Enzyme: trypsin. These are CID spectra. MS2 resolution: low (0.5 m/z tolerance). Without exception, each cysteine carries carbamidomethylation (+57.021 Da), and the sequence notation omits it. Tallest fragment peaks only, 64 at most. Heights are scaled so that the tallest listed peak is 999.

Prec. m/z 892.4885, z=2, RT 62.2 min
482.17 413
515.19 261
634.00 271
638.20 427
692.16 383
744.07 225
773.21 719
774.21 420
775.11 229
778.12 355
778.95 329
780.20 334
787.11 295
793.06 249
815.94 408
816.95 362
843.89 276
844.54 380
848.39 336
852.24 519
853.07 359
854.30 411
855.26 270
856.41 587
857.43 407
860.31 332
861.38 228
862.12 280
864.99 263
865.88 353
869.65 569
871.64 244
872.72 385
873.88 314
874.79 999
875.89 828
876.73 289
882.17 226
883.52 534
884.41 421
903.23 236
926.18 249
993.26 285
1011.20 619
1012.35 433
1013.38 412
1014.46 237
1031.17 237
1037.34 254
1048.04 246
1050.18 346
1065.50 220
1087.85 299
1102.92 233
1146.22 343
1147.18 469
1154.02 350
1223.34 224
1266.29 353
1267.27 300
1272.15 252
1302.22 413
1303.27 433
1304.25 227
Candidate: AIIAIGVDEEPSTEVLK
Estimated probability: 0.90
Next best: none close
Elemental formula: C79H134N18O28 | Monoisotopic mass: 1782.9615 Da | Precursor mass error: +0.5 ppm | Matched intensity: 15% | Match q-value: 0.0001 | Measured neutral mass: 1782.962 Da | Residues whose order the peaks leave open: A1-I5, G6-V7, D8-E9, P11-K17
Fragment ions:
ion	m/z
b5+	482.17
b7+	638.20
y7+	773.21
y7+ isotope	774.21
b9+	882.17
precursor-H2O++	883.52
b10-H2O+	993.26
y10+	1146.22